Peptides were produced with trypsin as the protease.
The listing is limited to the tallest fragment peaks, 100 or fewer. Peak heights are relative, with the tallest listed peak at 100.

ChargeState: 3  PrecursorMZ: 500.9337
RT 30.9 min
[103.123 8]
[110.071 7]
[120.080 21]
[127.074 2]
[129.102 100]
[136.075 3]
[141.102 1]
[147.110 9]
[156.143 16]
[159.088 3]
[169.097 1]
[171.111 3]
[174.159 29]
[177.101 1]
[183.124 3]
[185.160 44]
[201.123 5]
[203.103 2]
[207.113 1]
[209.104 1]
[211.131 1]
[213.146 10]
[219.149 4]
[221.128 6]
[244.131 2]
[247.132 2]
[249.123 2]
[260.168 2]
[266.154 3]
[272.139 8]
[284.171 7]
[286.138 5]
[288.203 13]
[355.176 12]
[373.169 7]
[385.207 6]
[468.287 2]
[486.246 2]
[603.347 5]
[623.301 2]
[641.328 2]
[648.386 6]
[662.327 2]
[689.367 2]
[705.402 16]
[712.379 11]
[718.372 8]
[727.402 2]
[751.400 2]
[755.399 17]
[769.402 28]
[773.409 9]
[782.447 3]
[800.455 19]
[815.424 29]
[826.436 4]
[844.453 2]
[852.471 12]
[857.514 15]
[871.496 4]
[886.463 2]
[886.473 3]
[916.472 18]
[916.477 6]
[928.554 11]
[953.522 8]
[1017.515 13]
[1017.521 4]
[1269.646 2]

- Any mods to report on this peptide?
  Yes. The peptide carries the following: oxidation on M10.

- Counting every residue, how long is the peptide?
  Number of residues: 14.

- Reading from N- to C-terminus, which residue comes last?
  K, lysine.

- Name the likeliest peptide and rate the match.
  VIGDVTFGPM[Oxidation]LAHK
Confidence in the match: almost certain

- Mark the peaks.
  110.071 → imm. H
120.080 → imm. F
129.102 → y1-H2O
147.110 → y1
284.171 → y2
385.207 → b4
468.287 → y4
648.386 → y6-CH4SO
705.402 → y7-CH4SO
712.379 → y6
769.402 → y7
852.471 → y8-CH4SO
886.463 → b9
916.472 → y8
953.522 → y9-CH4SO
1017.521 → y9